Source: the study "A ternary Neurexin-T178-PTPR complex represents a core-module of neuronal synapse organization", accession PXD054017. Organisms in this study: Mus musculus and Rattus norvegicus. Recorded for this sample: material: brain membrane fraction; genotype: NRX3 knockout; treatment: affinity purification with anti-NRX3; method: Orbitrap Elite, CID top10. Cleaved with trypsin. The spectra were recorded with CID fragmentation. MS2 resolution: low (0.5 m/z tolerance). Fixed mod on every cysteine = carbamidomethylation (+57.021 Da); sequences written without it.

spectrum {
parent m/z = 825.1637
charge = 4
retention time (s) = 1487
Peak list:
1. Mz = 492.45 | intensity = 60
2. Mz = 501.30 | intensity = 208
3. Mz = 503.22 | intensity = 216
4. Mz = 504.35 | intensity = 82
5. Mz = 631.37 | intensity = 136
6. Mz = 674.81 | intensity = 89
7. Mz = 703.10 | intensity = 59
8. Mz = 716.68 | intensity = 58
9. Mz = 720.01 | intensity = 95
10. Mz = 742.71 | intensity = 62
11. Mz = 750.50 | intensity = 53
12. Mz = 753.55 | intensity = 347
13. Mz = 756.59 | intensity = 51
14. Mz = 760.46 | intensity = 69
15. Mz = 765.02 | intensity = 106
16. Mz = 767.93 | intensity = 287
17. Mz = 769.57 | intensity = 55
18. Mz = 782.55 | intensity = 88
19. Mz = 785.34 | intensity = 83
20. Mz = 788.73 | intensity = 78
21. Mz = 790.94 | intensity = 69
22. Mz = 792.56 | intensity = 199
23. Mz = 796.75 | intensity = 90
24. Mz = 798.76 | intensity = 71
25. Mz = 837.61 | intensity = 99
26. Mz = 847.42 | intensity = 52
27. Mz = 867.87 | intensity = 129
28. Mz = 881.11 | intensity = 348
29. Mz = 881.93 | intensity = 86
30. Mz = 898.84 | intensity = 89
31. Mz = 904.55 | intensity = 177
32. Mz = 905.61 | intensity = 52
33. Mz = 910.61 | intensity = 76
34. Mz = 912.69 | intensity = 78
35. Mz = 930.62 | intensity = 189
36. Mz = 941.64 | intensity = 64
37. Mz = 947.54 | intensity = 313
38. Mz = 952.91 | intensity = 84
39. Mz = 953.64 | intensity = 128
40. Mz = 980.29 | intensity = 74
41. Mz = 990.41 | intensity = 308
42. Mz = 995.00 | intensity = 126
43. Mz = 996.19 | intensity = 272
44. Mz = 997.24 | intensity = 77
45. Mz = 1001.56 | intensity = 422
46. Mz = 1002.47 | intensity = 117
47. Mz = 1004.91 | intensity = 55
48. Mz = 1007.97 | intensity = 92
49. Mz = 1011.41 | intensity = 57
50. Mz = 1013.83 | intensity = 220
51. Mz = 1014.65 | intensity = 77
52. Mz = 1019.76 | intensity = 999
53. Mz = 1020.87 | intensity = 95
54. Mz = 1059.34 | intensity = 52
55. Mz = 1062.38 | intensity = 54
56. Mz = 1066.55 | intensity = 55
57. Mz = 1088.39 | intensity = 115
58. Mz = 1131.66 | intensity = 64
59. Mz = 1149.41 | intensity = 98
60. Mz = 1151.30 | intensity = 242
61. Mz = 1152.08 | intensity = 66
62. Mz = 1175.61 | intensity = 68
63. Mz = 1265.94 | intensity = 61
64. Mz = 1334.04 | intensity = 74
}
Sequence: IQAQQQATKPSKEVSGPNETSSPGSEKPSGSR, probability 0.99
Calculated monoisotopic mass: 3296.6233 Da
Precursor error: +0.7 ppm
Share of listed intensity explained: 58%
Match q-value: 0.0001
Protein: SRC kinase signaling inhibitor 1 (Srcin1, Q9QWI6)
Position in protein: 1201-1232
Species: Mus musculus
Ions assigned: y10(2+) at 501.30 | y5 at 503.22 | y5 iso1 at 504.35 | y6 at 631.37 | b19(3+) at 674.81 | b13(2+) at 720.01 | b7-H2O at 750.50 | y23(3+) at 767.93 | b14(2+) at 769.57 | y17(2+) at 837.61 | y8 at 847.42 | y26(3+) at 867.87 | y18(2+) at 881.11 | y9 at 904.55 | y9 iso1 at 905.61 | y19(2+) at 930.62 | y20(2+) at 995.00 | y29(3+) at 996.19 | y10 at 1001.56 | y10 iso1 at 1002.47 | b19(2+) at 1011.41 | y30(3+) at 1019.76 | y21(2+) at 1059.34 | y11 at 1088.39 | b22(2+) at 1149.41 | y23(2+) at 1151.30 | y12 at 1175.61 | y25(2+) at 1265.94 | b26(2+) at 1334.04